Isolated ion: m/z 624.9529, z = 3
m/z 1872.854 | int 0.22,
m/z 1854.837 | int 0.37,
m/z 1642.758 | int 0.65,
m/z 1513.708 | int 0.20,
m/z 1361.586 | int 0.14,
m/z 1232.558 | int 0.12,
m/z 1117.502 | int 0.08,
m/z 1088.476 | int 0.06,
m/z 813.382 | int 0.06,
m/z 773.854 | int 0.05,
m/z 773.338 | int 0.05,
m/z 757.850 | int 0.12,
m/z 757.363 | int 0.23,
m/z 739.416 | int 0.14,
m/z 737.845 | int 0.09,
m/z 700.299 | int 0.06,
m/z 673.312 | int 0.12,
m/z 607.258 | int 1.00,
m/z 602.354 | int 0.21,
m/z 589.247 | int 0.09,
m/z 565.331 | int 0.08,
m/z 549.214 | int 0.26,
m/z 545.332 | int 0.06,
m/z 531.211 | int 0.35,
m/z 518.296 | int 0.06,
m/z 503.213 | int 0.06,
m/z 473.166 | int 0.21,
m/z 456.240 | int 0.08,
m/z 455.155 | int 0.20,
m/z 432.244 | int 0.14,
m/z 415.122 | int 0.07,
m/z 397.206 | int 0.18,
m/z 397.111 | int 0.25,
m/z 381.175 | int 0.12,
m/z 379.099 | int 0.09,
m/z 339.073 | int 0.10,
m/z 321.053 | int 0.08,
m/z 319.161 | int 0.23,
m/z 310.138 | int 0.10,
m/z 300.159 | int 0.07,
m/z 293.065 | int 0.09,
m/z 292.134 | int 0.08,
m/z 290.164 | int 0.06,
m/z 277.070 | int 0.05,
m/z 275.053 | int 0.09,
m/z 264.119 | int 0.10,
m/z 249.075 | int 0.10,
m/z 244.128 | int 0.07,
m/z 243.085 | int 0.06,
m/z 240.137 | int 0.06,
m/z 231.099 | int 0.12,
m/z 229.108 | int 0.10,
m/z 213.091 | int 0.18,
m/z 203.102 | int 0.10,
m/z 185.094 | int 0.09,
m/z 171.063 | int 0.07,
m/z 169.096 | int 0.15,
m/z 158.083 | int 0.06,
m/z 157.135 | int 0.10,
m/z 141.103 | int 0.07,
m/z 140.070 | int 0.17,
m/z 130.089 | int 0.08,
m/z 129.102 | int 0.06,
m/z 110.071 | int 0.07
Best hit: ETPAIDVC(gsh)HGLLGDK
Posterior probability: 0.90
Modified residues: glutathionylation on C8
Calculated mass: 1871.8393 Da
Precursor error: -1.3 ppm
Matched intensity: 31%
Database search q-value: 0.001
Neutral mass: 1871.837 Da
Peaks accounted for: H immonium 110.071, y1-H2O 129.102, a2 203.102, b2-H2O 213.091, b2 231.099, y2-H2O 244.128, a3 300.159, b3-H2O 310.138, y3 319.161, b4-H2O 381.175, y4 432.244, y5 545.332, y6 602.354, y11(2+) 737.845, y7 739.416, y13-NH3(2+) 813.382, y10 1361.586, y13 1642.758, precursor 1872.854

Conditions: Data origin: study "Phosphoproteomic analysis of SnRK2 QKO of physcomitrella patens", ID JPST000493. Experimental condition: organism: Physcomitrella patens. The protease used was trypsin. Spectra from TripleTOF 5600.